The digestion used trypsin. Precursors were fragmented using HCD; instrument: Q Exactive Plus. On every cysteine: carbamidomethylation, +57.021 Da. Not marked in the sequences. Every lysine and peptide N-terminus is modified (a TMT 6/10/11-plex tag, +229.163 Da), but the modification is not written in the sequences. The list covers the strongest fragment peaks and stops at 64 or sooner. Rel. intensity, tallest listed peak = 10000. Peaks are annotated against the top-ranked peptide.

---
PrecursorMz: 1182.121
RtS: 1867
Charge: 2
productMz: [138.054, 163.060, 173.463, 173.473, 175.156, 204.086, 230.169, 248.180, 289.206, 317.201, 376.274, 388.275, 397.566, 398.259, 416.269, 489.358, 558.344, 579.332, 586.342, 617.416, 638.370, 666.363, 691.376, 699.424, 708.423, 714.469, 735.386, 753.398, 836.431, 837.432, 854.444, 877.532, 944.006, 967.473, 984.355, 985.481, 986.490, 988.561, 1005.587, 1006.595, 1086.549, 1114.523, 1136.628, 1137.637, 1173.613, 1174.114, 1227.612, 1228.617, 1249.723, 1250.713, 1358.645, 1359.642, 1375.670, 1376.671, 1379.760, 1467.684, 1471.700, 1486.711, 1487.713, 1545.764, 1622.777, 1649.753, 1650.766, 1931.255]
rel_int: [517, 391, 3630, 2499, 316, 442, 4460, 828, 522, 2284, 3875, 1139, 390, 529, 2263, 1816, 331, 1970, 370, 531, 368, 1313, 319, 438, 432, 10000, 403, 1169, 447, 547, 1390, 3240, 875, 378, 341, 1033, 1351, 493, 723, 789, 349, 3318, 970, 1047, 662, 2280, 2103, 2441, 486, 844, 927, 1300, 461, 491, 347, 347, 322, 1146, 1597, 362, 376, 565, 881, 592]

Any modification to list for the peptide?
None to report.

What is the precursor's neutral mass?
Subtract 1.00728 from the m/z and multiply the result by 2: 2362.227 Da.

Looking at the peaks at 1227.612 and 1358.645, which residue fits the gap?
They sit 131.033 apart, and that matches methionine (M) (residue mass 131.040).

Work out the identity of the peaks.
y1 +K = 376.274 | y2 +I = 489.358 | y3 +Q = 617.416 | y4 +P = 714.469 | y5 +Y = 877.532 | y6 +Q = 1005.587 | y7 +M = 1136.628 | y8 +L = 1249.723 | b1 +S = 317.201 | b2 +V = 416.269 | b3 +Y = 579.332 | b4 +S = 666.363 | b5 +S = 753.398 | b6 +T = 854.444 | b7 +M = 985.481 | b8 +E = 1114.523 | b9 +L = 1227.612 | b10 +M = 1358.645 | b11 +Q = 1486.711 | y6-NH3 = 988.561 | b2-H2O = 398.259 | b5-H2O = 735.386 | b6-H2O = 836.431 | b7-H2O = 967.473 | a1 = 289.206 | a2 = 388.275 | a4 = 638.370 | p-NH3++ = 1173.613 | cleaved tag = 230.169 | y6 iso1 = 1006.595 | y7 iso1 = 1137.637 | b9 iso1 = 1228.617 | b10 iso1 = 1359.642 | b11 iso1 = 1487.713

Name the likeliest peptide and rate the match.
SVYSSTMELMQYPQIK (confident)

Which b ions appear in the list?
b1, b2, b3, b4, b5, b6, b7, b8, b9, b10 and b11.

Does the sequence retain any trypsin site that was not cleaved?
Zero missed sites.

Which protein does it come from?
ATP citrate synthase (CTHT_0015950, G0S246, Chaetomium thermophilum), residues 122 to 137.

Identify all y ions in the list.
y1, y2, y3, y4, y5, y6, y7 and y8.